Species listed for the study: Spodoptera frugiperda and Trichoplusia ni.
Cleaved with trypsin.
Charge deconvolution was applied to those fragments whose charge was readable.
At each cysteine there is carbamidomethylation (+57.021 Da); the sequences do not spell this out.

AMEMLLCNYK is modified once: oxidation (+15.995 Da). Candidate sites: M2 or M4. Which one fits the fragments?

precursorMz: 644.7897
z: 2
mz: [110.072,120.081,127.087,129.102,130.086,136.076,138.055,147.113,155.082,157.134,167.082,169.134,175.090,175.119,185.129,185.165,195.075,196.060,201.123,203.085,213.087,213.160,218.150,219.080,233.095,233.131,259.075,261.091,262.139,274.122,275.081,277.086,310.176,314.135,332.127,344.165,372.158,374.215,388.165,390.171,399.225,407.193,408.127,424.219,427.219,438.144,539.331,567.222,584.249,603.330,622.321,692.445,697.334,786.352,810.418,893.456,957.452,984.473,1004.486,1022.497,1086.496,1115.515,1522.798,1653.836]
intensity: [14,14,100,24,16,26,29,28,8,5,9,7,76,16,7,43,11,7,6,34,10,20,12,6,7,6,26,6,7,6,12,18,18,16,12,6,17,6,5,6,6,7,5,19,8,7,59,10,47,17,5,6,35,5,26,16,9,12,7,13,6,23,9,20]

Site: M4. Peptide: AMEM[Oxidation]LLCNYK. The modification must be on M4, not on M2, to fit b2 at 203.085, b3 at 332.127 and y7 at 957.452.

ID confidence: confident, 99%
Peak assignments:
mz,ion
129.102,y1-H2O
130.086,y1-NH3
136.076,immonium Y
147.113,y1
175.090,a2
203.085,b2
310.176,y2
332.127,b3
372.158,internal EM[Oxidation]L-H2O
388.165,internal LCN
390.171,internal EM[Oxidation]L
407.193,y3-NH3
408.127,internal MEM[Oxidation]
424.219,y3
438.144,internal CNY
567.222,y4-NH3
584.249,y4
697.334,y5
810.418,y6
893.456,y7-CH4SO
957.452,y7
1022.497,y8-CH4SO
1086.496,y8